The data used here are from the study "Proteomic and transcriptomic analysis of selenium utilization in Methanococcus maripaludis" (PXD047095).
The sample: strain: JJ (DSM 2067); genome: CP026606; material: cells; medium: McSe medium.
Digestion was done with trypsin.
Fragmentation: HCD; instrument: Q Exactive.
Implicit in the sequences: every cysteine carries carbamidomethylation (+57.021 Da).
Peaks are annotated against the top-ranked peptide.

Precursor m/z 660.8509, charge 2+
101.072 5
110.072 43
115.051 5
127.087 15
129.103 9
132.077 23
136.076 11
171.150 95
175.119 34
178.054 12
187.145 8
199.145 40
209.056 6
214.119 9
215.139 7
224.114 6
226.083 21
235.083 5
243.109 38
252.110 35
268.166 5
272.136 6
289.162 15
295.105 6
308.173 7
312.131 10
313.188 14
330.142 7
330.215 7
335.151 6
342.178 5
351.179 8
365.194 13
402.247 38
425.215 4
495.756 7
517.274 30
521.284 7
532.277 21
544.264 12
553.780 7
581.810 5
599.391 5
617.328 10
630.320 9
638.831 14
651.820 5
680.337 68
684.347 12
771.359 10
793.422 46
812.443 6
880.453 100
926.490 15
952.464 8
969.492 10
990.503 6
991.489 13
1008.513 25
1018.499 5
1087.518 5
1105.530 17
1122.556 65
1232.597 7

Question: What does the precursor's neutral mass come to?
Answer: That works out to 1319.687 Da: (m/z − 1.00728) × 2.

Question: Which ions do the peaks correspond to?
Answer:
mz,ion
175.119,y1
289.162,y2
402.247,y3
517.274,y4
680.337,y5
793.422,y6
880.453,y7
1008.513,y8
1122.556,y9
199.145,b2
313.188,b3
272.136,y2-NH3
990.503,y8-H2O
991.489,y8-NH3
495.756,y8-H2O++
1105.530,y9-NH3
171.150,a2
214.119,internal-VN
243.109,internal-NQ
312.131,internal-NQS-H2O
330.142,internal-NQS
342.178,internal-VNQ
101.072,imm(Q)
136.076,imm(Y)

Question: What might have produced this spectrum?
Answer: VVNQSLYDINR (very high)

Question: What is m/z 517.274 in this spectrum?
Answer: Identity of m/z 517.274: y4 - the last 4 residues (DINR), charge 1+.